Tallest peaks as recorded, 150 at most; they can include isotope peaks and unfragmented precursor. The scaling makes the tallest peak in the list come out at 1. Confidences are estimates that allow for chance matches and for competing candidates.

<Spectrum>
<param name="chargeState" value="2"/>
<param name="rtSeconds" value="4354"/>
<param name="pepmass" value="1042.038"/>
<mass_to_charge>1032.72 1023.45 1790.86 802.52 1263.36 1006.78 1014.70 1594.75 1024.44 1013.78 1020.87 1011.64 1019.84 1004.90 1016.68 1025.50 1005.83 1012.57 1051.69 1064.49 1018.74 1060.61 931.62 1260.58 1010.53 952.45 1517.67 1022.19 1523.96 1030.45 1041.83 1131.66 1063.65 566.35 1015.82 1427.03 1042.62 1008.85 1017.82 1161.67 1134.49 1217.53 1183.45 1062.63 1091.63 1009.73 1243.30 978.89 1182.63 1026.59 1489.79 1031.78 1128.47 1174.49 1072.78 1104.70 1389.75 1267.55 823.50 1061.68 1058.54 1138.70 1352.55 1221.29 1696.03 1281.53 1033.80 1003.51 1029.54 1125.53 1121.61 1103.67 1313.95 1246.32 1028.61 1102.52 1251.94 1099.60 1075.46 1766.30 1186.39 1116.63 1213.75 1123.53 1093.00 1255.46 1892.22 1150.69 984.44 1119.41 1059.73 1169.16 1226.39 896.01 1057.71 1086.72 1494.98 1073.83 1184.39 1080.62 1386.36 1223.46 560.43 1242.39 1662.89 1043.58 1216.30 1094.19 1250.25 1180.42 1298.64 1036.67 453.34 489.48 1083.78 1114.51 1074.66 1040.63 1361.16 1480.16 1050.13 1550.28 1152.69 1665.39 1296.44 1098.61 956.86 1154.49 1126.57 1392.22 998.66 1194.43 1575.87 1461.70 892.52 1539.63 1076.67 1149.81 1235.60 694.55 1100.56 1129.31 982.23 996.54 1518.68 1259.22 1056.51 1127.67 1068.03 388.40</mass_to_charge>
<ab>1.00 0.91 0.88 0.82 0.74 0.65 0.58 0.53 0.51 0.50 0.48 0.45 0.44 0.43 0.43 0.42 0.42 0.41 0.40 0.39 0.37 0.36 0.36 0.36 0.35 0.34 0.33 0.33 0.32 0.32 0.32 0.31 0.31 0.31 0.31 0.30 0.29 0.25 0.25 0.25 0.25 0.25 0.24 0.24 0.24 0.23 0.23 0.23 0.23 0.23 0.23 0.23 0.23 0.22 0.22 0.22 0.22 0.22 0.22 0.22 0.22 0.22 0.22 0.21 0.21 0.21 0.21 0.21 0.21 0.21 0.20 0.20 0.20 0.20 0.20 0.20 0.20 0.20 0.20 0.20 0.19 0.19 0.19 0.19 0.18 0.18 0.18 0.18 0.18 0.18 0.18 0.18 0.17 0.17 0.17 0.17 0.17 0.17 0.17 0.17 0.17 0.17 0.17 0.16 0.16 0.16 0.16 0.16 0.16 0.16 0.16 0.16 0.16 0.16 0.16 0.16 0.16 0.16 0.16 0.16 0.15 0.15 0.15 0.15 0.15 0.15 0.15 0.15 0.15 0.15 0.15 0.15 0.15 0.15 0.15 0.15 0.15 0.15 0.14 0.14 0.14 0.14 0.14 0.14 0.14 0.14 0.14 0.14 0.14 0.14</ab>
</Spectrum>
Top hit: (-17.03)-QIDLLQEEVTENQATIQK
Probability: 90%
Other candidates: none found
Modified residues: cyclisation to pyroglutamate on the N-terminus | Monoisotopic mass: 2082.0481 Da | Backbone bonds with an ion: 11 of 17 | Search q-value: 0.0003 | Source protein: Golgb1 protein (Golgb1, B2RWW2) | Neutral mass: 2082.061 Da | Order taken from the database: Q1-L4, N12-Q13, I16-K18
Ions assigned:
mz,ion
388.40,y3+
489.48,y4+
560.43,y5+
802.52,y7+
931.62,y8+
1032.72,y9+
1131.66,y10+
1260.58,y11+
1389.75,y12+
1517.67,y13+
453.34,b4+
566.35,b5+
694.55,b6+
823.50,b7+
952.45,b8+
1051.69,b9+
1152.69,b10+
1523.96,b13+
1594.75,b14+
1696.03,b15+
1033.80,y9+ M+1
1518.68,y13+ M+1

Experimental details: Organism: Mus musculus. Recorded for this sample: run type: fraction series; material: brain; extract: whole proteome, in-gel tryptic digest; fraction: 1. Peptides were generated by digestion with trypsin. The measurements used LTQ Orbitrap as the mass spectrometer and CID for fragmentation. Expect fragment mass errors of up to 0.5 m/z.